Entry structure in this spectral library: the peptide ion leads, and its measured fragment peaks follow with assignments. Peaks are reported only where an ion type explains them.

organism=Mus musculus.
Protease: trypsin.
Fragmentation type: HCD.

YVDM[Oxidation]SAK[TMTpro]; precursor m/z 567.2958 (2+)
136.076 | 676 <Y immonium>
141.066 | 11 <internal SA-H2O>
159.076 | 10 <internal SA>
207.079 | 13 <internal M[Oxidation]S-CO>
215.102 | 18 <internal VD>
217.064 | 13 <internal M[Oxidation]S-H2O>
235.075 | 44 <internal M[Oxidation]S>
235.144 | 760 <a_2>
245.128 | 31 <b_2-H2O>
263.070 | 314 <internal DM[Oxidation]>
263.139 | 188 <b_2>
305.214 | 30 <intact tag>
332.091 | 92 <internal DM[Oxidation]S-H2O>
346.717 | 20 <y_4-CH4SO++>
350.101 | 86 <internal DM[Oxidation]S>
362.138 | 39 <internal VDM[Oxidation]>
369.711 | 31 <y_4-H2O++>
378.166 | 253 <b_3>
378.716 | 47 <y_4++>
404.230 | 81 <y_5-CH4SO++>
421.138 | 15 <internal DM[Oxidation]SA>
427.224 | 63 <y_5-H2O++>
436.229 | 60 <y_5++>
451.320 | 754 <y_1>
453.764 | 20 <y_6-CH4SO++>
461.202 | 14 <b_4-CH4SO>
476.757 | 10 <y_6-H2O++>
485.764 | 13 <y_6++>
522.357 | 611 <y_2>
525.201 | 46 <b_4>
535.295 | 45 <prec-CH4SO++>
548.235 | 12 <b_5-CH4SO>
558.287 | 22 <prec-H2O++>
591.378 | 166 <y_3-H2O>
594.223 | 18 <b_5-H2O>
609.388 | 1000 <y_3>
612.232 | 17 <b_5>
665.256 | 15 <b_6-H2O>
692.426 | 125 <y_4-CH4SO>
738.415 | 15 <y_4-H2O>
756.424 | 138 <y_4>
807.453 | 367 <y_5-CH4SO>
853.440 | 46 <y_5-H2O>
871.451 | 405 <y_5>
ID confidence: very high, 99%

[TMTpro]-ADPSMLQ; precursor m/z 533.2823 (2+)
147.076 | 897 <y_1>
217.137 | 23 <internal ML-CO>
242.150 | 16 <y_2-H2O>
243.134 | 57 <y_2-NH3>
245.132 | 11 <internal ML>
260.160 | 350 <y_2>
305.214 | 15 <intact tag>
348.256 | 13 <a_1>
376.251 | 71 <b_1>
491.279 | 578 <b_2>
588.331 | 22 <b_3>
647.368 | 42 <a_4>
657.353 | 381 <b_4-H2O>
675.363 | 554 <b_4>
778.409 | 221 <a_5>
788.393 | 129 <b_5-H2O>
806.403 | 1000 <b_5>
891.493 | 90 <a_6>
919.488 | 366 <b_6>
ID confidence: very high, 99%

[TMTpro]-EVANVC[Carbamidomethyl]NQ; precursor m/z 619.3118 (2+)
147.076 | 149 <y_1>
158.092 | 11 <internal AN-CO>
186.087 | 32 <internal AN>
186.123 | 22 <internal NV-CO>
214.118 | 13 <internal NV>
243.109 | 27 <y_2-H2O>
244.093 | 139 <y_2-NH3>
260.106 | 27 <internal VC[Carbamidomethyl]>
261.119 | 162 <y_2>
275.081 | 116 <internal C[Carbamidomethyl]N>
285.156 | 18 <internal VAN>
305.214 | 13 <intact tag>
374.149 | 18 <internal NVC[Carbamidomethyl]>
403.139 | 32 <y_3-H2O>
404.123 | 129 <y_3-NH3>
406.262 | 12 <a_1>
421.150 | 94 <y_3>
434.257 | 154 <b_1>
505.330 | 20 <a_2>
533.325 | 260 <b_2>
576.366 | 13 <a_3>
604.362 | 285 <b_3>
690.409 | 55 <a_4>
718.405 | 1000 <b_4>
789.478 | 114 <a_5>
799.462 | 18 <b_5-H2O>
800.444 | 12 <b_5-NH3>
817.473 | 622 <b_5>
949.507 | 70 <a_6>
960.477 | 20 <b_6-NH3>
977.504 | 183 <b_6>
1063.552 | 24 <a_7>
1091.546 | 61 <b_7>
ID confidence: very high, 99%